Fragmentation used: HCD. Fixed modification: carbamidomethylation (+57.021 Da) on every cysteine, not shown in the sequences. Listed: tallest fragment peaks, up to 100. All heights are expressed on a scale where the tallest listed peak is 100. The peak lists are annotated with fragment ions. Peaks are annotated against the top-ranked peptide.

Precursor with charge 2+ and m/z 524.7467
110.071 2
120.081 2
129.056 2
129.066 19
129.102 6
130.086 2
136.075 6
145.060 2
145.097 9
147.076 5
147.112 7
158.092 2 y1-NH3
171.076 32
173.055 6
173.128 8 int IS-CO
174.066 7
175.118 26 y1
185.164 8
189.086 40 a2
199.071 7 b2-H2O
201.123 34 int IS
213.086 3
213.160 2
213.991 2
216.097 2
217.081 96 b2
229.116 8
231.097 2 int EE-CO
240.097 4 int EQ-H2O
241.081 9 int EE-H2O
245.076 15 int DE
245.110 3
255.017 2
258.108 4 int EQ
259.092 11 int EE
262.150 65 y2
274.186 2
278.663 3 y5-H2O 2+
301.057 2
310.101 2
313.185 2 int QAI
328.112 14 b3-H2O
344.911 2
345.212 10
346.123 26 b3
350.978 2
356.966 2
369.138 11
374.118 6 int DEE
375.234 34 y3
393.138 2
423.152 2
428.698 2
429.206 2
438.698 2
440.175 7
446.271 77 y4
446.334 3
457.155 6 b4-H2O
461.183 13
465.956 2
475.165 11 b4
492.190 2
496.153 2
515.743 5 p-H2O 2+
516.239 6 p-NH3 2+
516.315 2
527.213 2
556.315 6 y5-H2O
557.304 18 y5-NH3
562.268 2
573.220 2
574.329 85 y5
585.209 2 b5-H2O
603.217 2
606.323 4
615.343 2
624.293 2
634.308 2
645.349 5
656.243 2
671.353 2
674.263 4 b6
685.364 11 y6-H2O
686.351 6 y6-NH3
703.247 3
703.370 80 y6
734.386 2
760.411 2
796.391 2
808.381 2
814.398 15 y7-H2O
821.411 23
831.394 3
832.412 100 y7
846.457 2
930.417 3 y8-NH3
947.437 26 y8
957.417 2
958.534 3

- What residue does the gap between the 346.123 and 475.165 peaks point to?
  They sit 129.042 apart, and that matches glutamate (E) (residue mass 129.043).

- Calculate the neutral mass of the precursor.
  In daltons, 1047.479, from (m/z − 1.00728) × 2.

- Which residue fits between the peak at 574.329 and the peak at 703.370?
  Gap of 129.041 observed, consistent with residue mass 129.043 for glutamate (E).

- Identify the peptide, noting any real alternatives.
  TDEEQAISR
Confidence: 0.99
Competing matches: none in contention